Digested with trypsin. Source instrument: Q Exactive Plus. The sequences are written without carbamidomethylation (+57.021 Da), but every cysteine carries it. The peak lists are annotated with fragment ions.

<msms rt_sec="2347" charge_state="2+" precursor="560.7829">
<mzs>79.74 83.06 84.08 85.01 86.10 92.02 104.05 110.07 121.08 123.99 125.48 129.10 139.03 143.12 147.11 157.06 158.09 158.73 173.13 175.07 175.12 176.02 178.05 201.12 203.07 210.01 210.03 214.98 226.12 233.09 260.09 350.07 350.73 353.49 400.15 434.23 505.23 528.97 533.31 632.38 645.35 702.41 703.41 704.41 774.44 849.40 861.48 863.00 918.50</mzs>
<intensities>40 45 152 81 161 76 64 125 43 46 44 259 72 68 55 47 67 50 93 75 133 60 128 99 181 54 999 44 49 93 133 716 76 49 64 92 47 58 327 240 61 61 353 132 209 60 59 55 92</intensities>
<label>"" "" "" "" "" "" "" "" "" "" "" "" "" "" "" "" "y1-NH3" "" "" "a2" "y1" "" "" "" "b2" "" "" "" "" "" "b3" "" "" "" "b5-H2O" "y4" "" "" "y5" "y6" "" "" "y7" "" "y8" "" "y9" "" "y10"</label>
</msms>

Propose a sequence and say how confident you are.
#1 SDGSAAVVSTAR, probability 0.99

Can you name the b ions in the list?
b2 and b3.

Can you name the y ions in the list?
y1, y4, y5, y6, y7, y8, y9 and y10.

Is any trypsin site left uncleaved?
No, none.